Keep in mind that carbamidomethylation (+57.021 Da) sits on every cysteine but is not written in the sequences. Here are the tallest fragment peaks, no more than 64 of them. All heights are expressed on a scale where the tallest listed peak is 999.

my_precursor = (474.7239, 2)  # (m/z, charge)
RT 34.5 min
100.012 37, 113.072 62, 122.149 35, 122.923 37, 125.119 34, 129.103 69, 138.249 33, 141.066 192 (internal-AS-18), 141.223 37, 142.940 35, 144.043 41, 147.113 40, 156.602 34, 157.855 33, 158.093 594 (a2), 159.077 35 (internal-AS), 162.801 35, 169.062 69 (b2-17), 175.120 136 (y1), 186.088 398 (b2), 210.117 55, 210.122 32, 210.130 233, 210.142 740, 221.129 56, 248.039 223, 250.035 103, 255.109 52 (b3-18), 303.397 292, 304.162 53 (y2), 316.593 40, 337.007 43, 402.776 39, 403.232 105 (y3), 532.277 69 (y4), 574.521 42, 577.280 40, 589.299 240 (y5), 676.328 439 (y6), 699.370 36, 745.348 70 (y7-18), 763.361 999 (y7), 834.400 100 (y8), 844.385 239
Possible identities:
  NASSGEVER	firm
PTMs: none | Calculated monoisotopic mass: 947.4308 Da | Precursor error: +2.5 ppm | Matched intensity: 56% | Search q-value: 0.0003 | Neutral mass: 947.433 Da

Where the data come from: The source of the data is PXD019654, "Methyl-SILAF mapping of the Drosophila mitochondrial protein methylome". Origin (species): Drosophila melanogaster. Protease for the digest: trypsin. Precursor fragmentation: HCD.